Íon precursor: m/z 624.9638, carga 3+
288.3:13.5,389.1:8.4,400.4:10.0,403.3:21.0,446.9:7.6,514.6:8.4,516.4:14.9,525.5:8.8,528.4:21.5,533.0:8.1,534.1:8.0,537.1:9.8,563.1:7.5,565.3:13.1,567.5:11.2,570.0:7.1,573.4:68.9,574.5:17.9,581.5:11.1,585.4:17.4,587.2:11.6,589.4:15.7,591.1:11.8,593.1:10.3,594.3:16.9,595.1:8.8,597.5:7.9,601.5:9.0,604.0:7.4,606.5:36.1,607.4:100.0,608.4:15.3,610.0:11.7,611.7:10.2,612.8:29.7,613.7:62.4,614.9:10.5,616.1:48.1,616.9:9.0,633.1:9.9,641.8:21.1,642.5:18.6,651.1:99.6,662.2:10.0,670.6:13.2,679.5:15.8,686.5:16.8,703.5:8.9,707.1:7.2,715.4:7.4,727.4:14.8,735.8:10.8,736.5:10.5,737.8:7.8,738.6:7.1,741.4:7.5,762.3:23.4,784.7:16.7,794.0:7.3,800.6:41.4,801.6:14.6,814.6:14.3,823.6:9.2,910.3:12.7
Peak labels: 288.3 y2 | 403.3 y3 | 446.9 b8-H2O^2+ | 516.4 y4 | 533.0 y9^2+ | 573.4 y5 | 574.5 y5 isotope | 585.4 b10-H2O^2+ | 594.3 b10^2+ | 597.5 y10-H2O^2+ | 606.5 y10^2+ | 651.1 b11^2+ | 679.5 b12^2+ | 686.5 y6 | 800.6 y7 | 801.6 y7 isotope | 823.6 y14^2+
Best hit: NIM(+15.99)DTAM(+15.99)TYNLGLDLR
Confidence in the match: 99%
Molecular formula: C78H129N21O28S2; Calculated mass: 1871.8757 Da; Error: -3.3 ppm; Explained intensity: 37%; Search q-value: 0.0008; Observed mass: 1871.870 Da; Residues whose order the peaks leave open: N1-I2, M3-A6, T8-Y9, L15-R16

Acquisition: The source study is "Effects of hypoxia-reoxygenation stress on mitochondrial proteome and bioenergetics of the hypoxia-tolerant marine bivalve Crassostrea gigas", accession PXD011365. The specimen is from Magallana gigas. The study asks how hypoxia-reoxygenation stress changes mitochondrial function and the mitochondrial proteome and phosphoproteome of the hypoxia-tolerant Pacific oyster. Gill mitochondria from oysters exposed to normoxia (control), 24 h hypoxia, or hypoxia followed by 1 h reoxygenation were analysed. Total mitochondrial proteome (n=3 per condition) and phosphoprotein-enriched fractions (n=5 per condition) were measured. Sample details: material: gill mitochondria. Proteins were digested with trypsin. The data were collected using CID fragmentation. Expect fragment mass errors of up to 0.5 m/z.